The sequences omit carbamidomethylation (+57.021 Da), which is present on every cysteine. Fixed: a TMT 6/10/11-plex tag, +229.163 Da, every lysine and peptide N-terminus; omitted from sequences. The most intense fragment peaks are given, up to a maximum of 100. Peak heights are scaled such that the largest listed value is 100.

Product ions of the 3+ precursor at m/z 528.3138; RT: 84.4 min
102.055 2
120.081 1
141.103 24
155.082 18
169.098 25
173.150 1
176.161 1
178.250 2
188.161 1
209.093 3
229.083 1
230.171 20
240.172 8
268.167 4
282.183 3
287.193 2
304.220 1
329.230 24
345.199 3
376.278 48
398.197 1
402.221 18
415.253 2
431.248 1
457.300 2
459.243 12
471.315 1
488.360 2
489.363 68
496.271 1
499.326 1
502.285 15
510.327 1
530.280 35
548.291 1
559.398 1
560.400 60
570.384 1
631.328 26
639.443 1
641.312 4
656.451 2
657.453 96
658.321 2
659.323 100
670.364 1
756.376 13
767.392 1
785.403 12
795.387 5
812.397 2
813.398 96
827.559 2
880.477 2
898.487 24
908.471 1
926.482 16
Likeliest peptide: GDGAEPGLPALK, probability 0.99
Molecular formula: C65[13C]8H121N15[15N]2O21 | Error: +4.0 ppm | Cleavages seen: 11 of 11 | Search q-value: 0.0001 | Protein: Methionyl-tRNA formyltransferase (fmt, B8FS80) | Protein positions: 254-265 | Taxon: Desulfitobacterium hafniense | Residues whose order the peaks leave open: none
Peak annotations:
- y1, 376.278
- y2, 489.363
- y3, 560.400
- y4, 657.453
- y4 2+, 329.230
- y6, 827.559
- b1, 287.193
- b2, 402.221
- b3, 459.243
- b4, 530.280
- b5, 659.323
- b6, 756.376
- b7, 813.398
- b8, 926.482
- y4-H2O, 639.443
- b5-H2O, 641.312
- b7-H2O, 795.387
- b8-H2O, 908.471
- a3, 431.248
- a4, 502.285
- a5, 631.328
- a7, 785.403
- a8, 898.487
- internal PA-CO, 141.103
- internal PG, 155.082
- internal PA, 169.098
- internal PGL, 268.167
- internal LPA, 282.183
- E immonium, 102.055
- intact tag, 230.171

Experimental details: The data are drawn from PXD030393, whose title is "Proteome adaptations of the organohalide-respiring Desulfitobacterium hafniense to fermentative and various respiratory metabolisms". Origin (species): Desulfitobacterium hafniense DCB-2. Sample conditions: strain: DCB-2; material: cells; extract: OFF-Gel peptide fraction; fraction: 01. Proteins were subjected to digestion with trypsin. Note that the data were acquired on Orbitrap Fusion Lumos with HCD fragmentation.